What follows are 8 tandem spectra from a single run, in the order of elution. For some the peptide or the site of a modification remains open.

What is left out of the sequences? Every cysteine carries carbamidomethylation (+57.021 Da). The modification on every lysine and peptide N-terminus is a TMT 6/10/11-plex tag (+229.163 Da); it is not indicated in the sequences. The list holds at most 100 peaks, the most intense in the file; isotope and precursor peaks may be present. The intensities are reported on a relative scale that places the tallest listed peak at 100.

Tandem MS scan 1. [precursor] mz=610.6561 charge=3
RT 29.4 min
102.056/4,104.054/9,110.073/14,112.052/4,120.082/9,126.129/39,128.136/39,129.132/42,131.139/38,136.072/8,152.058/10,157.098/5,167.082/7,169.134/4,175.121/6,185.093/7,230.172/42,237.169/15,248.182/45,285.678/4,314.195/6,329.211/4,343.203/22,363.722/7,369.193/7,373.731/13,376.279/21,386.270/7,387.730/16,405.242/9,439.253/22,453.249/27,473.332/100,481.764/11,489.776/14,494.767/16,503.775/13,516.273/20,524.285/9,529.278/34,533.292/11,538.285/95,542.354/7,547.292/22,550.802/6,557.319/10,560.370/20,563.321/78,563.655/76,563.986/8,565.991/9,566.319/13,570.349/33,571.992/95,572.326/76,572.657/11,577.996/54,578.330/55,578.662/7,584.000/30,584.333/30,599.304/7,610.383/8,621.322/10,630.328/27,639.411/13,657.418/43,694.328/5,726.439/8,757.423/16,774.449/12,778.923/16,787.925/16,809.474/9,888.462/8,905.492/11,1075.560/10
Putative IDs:
  RGPSFMTS[+79.9663]PSPK (98%)
Calculated monoisotopic mass: 1828.9313 Da
Backbone bonds with an ion: 10 of 11
Source protein: Claspin (CLSPN, Q9HAW4)
Neutral mass: 1828.946 Da
Identified fragments:
m/z 104.054: imm M
m/z 120.082: imm F
m/z 126.129: reporter
m/z 128.136: reporter
m/z 129.132: reporter
m/z 131.139: reporter
m/z 157.098: PS-CO internal
m/z 167.082: PS-H2O internal
m/z 185.093: PS internal
m/z 230.172: tag ion
m/z 237.169: y2++
m/z 314.195: b4++
m/z 329.211: y4++
m/z 363.722: y5-H3PO4++
m/z 376.279: y1+
m/z 386.270: b1+
m/z 387.730: b5++
m/z 453.249: b6++
m/z 473.332: y2+
m/z 494.767: b7-H2O++
m/z 503.775: b7++
m/z 538.285: b8-H3PO4++
m/z 542.354: y3-H2O+
m/z 560.370: y3+
m/z 577.996: prec-H3PO4+++
m/z 578.330: prec-H3PO4+++ isotope
m/z 578.662: prec-H3PO4+++ 2nd isotope
m/z 630.328: b10-H3PO4++
m/z 639.411: y4-H2O+
m/z 657.418: y4+
m/z 694.328: y10++
m/z 726.439: y5-H3PO4+
m/z 757.423: b5-NH3+
m/z 774.449: b5+
m/z 888.462: b6-NH3+
m/z 905.492: b6+
m/z 1075.560: b8-H3PO4+

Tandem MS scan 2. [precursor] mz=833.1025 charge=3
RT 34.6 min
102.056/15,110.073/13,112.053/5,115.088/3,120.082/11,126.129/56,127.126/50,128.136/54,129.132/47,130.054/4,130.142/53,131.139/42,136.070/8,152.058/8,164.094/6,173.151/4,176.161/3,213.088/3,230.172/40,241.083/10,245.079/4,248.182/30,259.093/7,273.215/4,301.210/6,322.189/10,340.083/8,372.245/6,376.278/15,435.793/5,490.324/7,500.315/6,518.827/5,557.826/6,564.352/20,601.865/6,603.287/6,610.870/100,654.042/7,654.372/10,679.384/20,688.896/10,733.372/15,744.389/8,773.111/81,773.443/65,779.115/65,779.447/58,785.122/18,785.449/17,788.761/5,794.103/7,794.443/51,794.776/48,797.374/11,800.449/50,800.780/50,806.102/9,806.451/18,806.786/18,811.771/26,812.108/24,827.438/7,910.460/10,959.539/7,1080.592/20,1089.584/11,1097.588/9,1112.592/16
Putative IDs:
  AAM[+15.9949]YDIISS[+79.9663]PSKDSTK (70%)
  AAM[+15.9949]YDIIS[+79.9663]SPSKDSTK (25%)
Same sequence; the site is what is uncertain.
Source protein: Nipped-B-like protein (NIPBL, Q6KC79)
Neutral mass: 2496.286 Da
Identified fragments, taking the likeliest candidate:
m/z 126.129: reporter
m/z 127.126: reporter
m/z 128.136: reporter
m/z 129.132: reporter
m/z 130.142: reporter
m/z 131.139: reporter
m/z 230.172: tag ion
m/z 273.215: a1+
m/z 301.210: b1+
m/z 372.245: b2+
m/z 376.278: y1+
m/z 518.827: y5++
m/z 601.865: y7-H2O++
m/z 610.870: y7++
m/z 679.384: y4+
m/z 688.896: y9-H3PO4++
m/z 733.372: b5-CH4SO+
m/z 797.374: b5+
m/z 800.449: prec-H3PO4+++
m/z 800.780: prec-H3PO4+++ isotope
m/z 811.771: prec-CH4SO+++
m/z 812.108: prec-CH4SO+++ isotope
m/z 827.438: prec-NH3+++
m/z 910.460: b6+

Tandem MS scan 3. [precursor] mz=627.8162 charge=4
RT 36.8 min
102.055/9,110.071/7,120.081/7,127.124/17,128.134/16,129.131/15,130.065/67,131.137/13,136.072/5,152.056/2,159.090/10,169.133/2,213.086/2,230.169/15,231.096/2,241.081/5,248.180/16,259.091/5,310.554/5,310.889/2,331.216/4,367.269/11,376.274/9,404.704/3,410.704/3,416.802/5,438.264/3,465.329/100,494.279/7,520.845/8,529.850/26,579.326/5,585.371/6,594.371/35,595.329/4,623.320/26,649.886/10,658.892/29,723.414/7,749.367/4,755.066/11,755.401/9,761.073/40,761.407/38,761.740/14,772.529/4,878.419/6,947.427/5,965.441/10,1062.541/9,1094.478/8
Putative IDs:
  TYEWS[+79.9663]SEEEEPVKK (75%)
  TYEWSS[+79.9663]EEEEPVKK (20%)
Same sequence; the site is what is uncertain.
Source protein: Atlastin-1 (ATL1, Q8WXF7)
Neutral mass: 2507.236 Da
Identified fragments, taking the likeliest candidate:
m/z 102.055: imm E
m/z 127.124: reporter
m/z 128.134: reporter
m/z 129.131: reporter
m/z 131.137: reporter
m/z 159.090: imm W
m/z 230.169: tag ion
m/z 231.096: EE-CO internal
m/z 241.081: EE-H2O internal
m/z 259.091: EE internal
m/z 310.554: y4+++
m/z 310.889: y4+++ isotope
m/z 331.216: b1+
m/z 367.269: y2++
m/z 376.274: y1+
m/z 416.802: y3++
m/z 465.329: y4++
m/z 494.279: b2+
m/z 520.845: y5-H2O++
m/z 529.850: y5++
m/z 585.371: y6-H2O++
m/z 594.371: y6++
m/z 595.329: a3+
m/z 623.320: b3+
m/z 649.886: y7-H2O++
m/z 658.892: y7++
m/z 723.414: y8++
m/z 878.419: b5-H3PO4+

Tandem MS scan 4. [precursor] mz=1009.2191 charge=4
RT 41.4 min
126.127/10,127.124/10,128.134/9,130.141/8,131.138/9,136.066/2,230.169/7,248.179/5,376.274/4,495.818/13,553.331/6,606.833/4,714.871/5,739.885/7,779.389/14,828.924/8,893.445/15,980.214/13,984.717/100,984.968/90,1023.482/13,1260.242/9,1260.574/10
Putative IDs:
  YEKFGESEEVEMEVES[+79.9663]DEEDDKQEK (90%)
Calculated monoisotopic mass: 4032.8734 Da
Backbone bonds with an ion: 10 of 24
Source protein: Splicing factor 3A subunit 1 (SF3A1, Q15459)
Neutral mass: 4032.847 Da
Identified fragments:
m/z 126.127: reporter
m/z 127.124: reporter
m/z 128.134: reporter
m/z 130.141: reporter
m/z 131.138: reporter
m/z 230.169: tag ion
m/z 376.274: y1+
m/z 495.818: y4++
m/z 553.331: y5++
m/z 606.833: b6++
m/z 714.871: b8++
m/z 739.885: y8++
m/z 779.389: b9++
m/z 828.924: b10++
m/z 893.445: b11++
m/z 984.717: prec-H3PO4++++
m/z 984.968: prec-H3PO4++++ isotope
m/z 1023.482: b13++

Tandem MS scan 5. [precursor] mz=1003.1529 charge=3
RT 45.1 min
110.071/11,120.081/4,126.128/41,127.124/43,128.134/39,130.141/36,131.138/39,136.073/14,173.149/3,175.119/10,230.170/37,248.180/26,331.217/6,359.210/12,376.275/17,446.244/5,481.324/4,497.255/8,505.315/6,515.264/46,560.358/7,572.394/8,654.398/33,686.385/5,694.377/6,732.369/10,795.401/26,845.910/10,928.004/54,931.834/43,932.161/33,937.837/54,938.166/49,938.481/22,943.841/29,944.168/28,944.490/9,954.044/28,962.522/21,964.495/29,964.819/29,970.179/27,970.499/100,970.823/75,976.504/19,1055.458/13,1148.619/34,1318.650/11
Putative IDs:
  ESS[+79.9663]PLYS[+79.9663]PTFSDSTSAVKEK (95%)
Calculated monoisotopic mass: 3006.4485 Da
Backbone bonds with an ion: 8 of 19
Source protein: Microtubule-associated protein 1B (MAP1B, P46821)
Neutral mass: 3006.437 Da
Identified fragments:
m/z 120.081: imm F
m/z 126.128: reporter
m/z 127.124: reporter
m/z 128.134: reporter
m/z 130.141: reporter
m/z 131.138: reporter
m/z 136.073: imm Y
m/z 230.170: tag ion
m/z 331.217: a1+
m/z 359.210: b1+
m/z 376.275: y1+
m/z 446.244: b2+
m/z 481.324: y4++
m/z 505.315: y2+
m/z 515.264: b3-H3PO4+
m/z 560.358: y6++
m/z 654.398: y8++
m/z 928.004: y13++
m/z 962.522: y14-H3PO4++
m/z 970.499: prec-H3PO4+++
m/z 1055.458: b7-H3PO4+

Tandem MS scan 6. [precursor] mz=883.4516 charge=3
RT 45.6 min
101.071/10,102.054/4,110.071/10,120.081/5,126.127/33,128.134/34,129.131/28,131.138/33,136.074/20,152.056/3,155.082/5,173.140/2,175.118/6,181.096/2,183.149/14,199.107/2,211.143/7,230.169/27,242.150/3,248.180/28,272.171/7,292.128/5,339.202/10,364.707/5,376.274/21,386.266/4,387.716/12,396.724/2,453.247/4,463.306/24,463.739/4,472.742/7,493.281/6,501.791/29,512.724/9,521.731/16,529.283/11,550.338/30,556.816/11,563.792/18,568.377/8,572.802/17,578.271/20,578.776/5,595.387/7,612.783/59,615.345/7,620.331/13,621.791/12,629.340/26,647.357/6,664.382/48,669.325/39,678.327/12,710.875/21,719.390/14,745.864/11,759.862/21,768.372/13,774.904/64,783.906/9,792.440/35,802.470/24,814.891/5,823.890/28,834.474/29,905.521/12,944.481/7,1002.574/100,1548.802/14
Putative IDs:
  RLS[+79.9663]CSELSLYQPLQNSSK (90%)
  RLSCS[+79.9663]ELSLYQPLQNSSK (10%)
Same sequence; the site is what is uncertain.
Calculated monoisotopic mass: 2647.3446 Da
Backbone bonds with an ion: 13 of 17
Source protein: Tyrosine-protein phosphatase non-receptor type 13 (PTPN13, Q12923)
Neutral mass: 2647.333 Da
Identified fragments, taking the likeliest candidate:
m/z 101.071: imm Q
m/z 102.054: imm E
m/z 126.127: reporter
m/z 128.134: reporter
m/z 129.131: reporter
m/z 131.138: reporter
m/z 136.074: imm Y
m/z 183.149: PL-CO internal
m/z 211.143: PL internal
m/z 230.169: tag ion
m/z 242.150: LQ internal
m/z 292.128: YQ internal
m/z 339.202: QPL internal
m/z 364.707: b4-H3PO4++
m/z 376.274: y1+
m/z 386.266: b1+
m/z 387.716: y5-H2O++
m/z 396.724: y5++
m/z 453.247: PLQN internal
m/z 463.306: y2+
m/z 472.742: b6-H3PO4++
m/z 493.281: y7-NH3++
m/z 501.791: y7++
m/z 512.724: b6-H2O++
m/z 521.731: b6++
m/z 529.283: b7-H3PO4++
m/z 550.338: y3+
m/z 556.816: y8-H2O++
m/z 568.377: b3-H3PO4+
m/z 572.802: b8-H3PO4++
m/z 578.271: b7++
m/z 578.776: b7++ isotope
m/z 612.783: b8-H2O++
m/z 621.791: b8++
m/z 629.340: b9-H3PO4++
m/z 647.357: y9++
m/z 664.382: y4+
m/z 669.325: b9-H2O++
m/z 678.327: b9++
m/z 710.875: b10-H3PO4++
m/z 759.862: b10++
m/z 774.904: b11-H3PO4++
m/z 792.440: y5+
m/z 814.891: b11-H2O++
m/z 823.890: b11++
m/z 905.521: y6+
m/z 944.481: b6-H3PO4+
m/z 1002.574: y7+
m/z 1548.802: b11-H3PO4+

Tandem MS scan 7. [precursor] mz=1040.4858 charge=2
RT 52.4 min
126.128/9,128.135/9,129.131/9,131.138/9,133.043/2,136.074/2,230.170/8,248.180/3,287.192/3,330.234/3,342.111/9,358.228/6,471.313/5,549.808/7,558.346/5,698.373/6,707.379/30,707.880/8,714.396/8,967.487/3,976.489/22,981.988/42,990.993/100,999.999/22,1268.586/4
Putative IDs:
  GALSSS[+79.9663]LRDLSDAGVCY (60%)
  GALSS[+79.9663]SLRDLSDAGVCY (35%)
Same sequence; the site is what is uncertain.
Source protein: Isoform 2 of IQ motif and SEC7 domain-containing protein 2 (IQSEC2, Q5JU85-3)
Neutral mass: 2078.957 Da
Identified fragments, taking the likeliest candidate:
m/z 126.128: reporter
m/z 128.135: reporter
m/z 129.131: reporter
m/z 131.138: reporter
m/z 133.043: imm C(cam)
m/z 136.074: imm Y
m/z 230.170: tag ion
m/z 287.192: b1+
m/z 330.234: a2+
m/z 342.111: y2+
m/z 358.228: b2+
m/z 471.313: b3+
m/z 549.808: b9-H3PO4++
m/z 558.346: b4+
m/z 707.379: b12-H3PO4++
m/z 707.880: b12-H3PO4++ isotope
m/z 714.396: b6-H3PO4+
m/z 1268.586: y11+

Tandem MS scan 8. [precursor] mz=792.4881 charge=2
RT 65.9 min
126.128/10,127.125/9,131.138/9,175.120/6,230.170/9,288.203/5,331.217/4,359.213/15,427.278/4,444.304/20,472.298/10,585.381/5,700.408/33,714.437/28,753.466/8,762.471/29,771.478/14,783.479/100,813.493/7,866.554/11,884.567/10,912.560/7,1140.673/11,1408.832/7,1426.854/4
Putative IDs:
  EIIDLVLDRIR (99%)
Calculated monoisotopic mass: 1582.9609 Da
Backbone bonds with an ion: 9 of 10
Neutral mass: 1582.962 Da
Identified fragments:
m/z 126.128: reporter
m/z 127.125: reporter
m/z 131.138: reporter
m/z 175.120: y1+
m/z 230.170: tag ion
m/z 288.203: y2+
m/z 331.217: a1+
m/z 359.213: b1+
m/z 427.278: y3-NH3+
m/z 444.304: y3+
m/z 472.298: b2+
m/z 585.381: b3+
m/z 700.408: b4+
m/z 753.466: y6-H2O+
m/z 771.478: y6+
m/z 783.479: prec-H2O++
m/z 813.493: b5+
m/z 866.554: y7-H2O+
m/z 884.567: y7+
m/z 912.560: b6+
m/z 1140.673: b8+

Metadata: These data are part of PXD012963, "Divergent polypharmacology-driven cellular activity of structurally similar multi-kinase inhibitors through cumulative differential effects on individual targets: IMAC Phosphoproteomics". Taxonomy: Homo sapiens. The proteins underwent trypsin digestion. The experiment used Q Exactive as its mass spectrometer.